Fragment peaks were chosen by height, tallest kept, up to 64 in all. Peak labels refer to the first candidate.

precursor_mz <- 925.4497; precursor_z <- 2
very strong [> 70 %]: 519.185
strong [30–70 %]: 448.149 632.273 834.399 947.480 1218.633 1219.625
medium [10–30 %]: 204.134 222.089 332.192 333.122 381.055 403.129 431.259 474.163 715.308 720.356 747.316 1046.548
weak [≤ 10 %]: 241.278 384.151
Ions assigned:
204.13: y2
332.19: y3
333.12: b2
384.15: b3-CH4SO
431.26: y4
448.15: b3
519.19: b4
632.27: b5
715.31: b6-H2O
720.36: y7
834.40: y8
947.48: y9
1046.55: y10
1218.63: y12
Match: [Carbamidomethyl]-M[Oxidation]QDAITAVINSSDVQGK (75%)
Precursor neutral mass: 1848.885 Da

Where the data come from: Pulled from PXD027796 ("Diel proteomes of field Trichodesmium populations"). Conditions of this sample: organism: Trichodesmium; material: colonies of mixed morphology; setting: open ocean surface, subtropical Atlantic; extract: SDS protein extract, tryptic digest. The enzyme used for digestion was trypsin. The measurements were made on Q Exactive HF.